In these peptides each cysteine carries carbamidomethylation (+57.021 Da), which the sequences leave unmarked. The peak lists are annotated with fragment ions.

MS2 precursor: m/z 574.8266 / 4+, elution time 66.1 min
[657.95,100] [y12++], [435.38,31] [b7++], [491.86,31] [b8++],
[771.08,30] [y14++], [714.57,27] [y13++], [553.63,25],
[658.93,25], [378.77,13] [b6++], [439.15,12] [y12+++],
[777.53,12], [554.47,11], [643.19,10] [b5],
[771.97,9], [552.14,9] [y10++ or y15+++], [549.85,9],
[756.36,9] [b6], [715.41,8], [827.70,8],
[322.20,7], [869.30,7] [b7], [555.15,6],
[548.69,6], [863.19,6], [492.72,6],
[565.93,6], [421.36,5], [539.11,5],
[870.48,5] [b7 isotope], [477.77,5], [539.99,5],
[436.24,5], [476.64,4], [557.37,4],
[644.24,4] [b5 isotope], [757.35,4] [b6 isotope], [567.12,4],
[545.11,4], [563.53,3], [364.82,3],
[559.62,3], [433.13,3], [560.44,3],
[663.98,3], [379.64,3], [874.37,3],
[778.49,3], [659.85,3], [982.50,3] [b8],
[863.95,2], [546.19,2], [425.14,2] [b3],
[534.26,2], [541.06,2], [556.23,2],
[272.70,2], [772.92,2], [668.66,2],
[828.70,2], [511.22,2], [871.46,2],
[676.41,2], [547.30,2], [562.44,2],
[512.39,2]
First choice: RHMFALLLPNISDASIELKK 0.99
Theoretical neutral mass: 2295.2773 Da
Precursor error: -0.0 ppm

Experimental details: The digest was prepared with trypsin. Fragmentation: CID. Fragment masses are of low resolution, good to about 0.5 m/z.